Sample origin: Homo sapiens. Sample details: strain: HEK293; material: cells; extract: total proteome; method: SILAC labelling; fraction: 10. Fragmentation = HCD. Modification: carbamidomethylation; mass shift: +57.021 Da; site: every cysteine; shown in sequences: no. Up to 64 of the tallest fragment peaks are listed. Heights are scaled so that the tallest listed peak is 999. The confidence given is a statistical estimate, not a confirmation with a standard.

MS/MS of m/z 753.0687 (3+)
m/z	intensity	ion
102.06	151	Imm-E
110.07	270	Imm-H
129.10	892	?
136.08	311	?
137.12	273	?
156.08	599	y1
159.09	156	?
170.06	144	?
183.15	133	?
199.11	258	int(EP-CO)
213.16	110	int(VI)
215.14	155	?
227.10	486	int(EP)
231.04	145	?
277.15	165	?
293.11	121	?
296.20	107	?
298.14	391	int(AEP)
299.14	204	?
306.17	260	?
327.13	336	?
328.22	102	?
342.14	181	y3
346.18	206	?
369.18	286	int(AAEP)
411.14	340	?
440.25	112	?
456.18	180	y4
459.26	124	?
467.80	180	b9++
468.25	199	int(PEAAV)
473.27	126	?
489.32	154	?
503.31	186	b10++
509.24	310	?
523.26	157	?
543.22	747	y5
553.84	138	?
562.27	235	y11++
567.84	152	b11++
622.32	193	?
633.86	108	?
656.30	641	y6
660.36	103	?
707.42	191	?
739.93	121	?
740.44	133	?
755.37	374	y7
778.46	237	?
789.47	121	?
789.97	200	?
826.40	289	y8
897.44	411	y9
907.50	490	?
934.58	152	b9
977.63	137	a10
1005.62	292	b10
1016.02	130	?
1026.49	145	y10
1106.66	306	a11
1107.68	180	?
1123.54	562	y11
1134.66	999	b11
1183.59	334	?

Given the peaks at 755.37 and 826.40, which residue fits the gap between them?
Subtraction gives 71.03, which matches the residue mass of alanine (A) (71.04).

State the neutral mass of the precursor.
Result 2256.184 Da; calc: (m/z − 1.00728) × 3.

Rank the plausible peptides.
KVPRLPATAAEPEAAVISNGEH
Confidence in the match: near certain

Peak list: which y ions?
y1, y3, y4, y5, y6, y7, y8, y9, y10 and y11.

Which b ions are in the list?
b9, b10 and b11.

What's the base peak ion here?
Ion b11 is the peak at m/z 1134.66: the first 11 residues (KVPRLPATAAE), charge 1+.

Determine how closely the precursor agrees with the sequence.
Expected m/z 753.0694; deviation -0.9 ppm.